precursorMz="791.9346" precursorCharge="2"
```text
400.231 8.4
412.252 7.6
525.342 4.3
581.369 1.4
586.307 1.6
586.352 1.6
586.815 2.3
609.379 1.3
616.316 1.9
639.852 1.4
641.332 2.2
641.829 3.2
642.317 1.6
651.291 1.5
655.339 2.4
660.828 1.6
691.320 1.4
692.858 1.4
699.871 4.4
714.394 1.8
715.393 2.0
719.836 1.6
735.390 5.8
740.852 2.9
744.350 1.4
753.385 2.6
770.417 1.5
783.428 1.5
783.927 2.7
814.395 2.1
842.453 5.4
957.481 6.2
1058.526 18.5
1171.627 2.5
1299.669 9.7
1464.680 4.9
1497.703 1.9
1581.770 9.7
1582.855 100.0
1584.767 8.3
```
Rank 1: LAVQITDQEGKPQR
How sure: near certain
Close rivals: n/a
Modifications: none; Explained intensity: 76%; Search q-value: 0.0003; Source protein: Filamin-B (Flnb, Q80X90); Protein positions: 1552-1565; Taxon: Mus musculus; Specificity: one end was not made by the enzyme; Residues the ladder does not order: E9-K11, P12-R14
Peaks accounted for: {"prec": 1582.855, "y9": 1058.526, "y11": 1299.669, "y3": 400.231, "b4": 412.252, "y8": 957.481, "y13++": 735.390, "y7": 842.453, "y12++": 699.871, "b5": 525.342, "y11-NH3++": 641.829, "prec-NH3++ isotope": 783.927, "y10": 1171.627, "y11-H2O++": 641.332, "y6": 714.394, "y10++": 586.307, "prec-NH3++": 783.428}

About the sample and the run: Sample species: Mus musculus. Digestion was done with trypsin. Run on Q Exactive HF, fragmented with CID.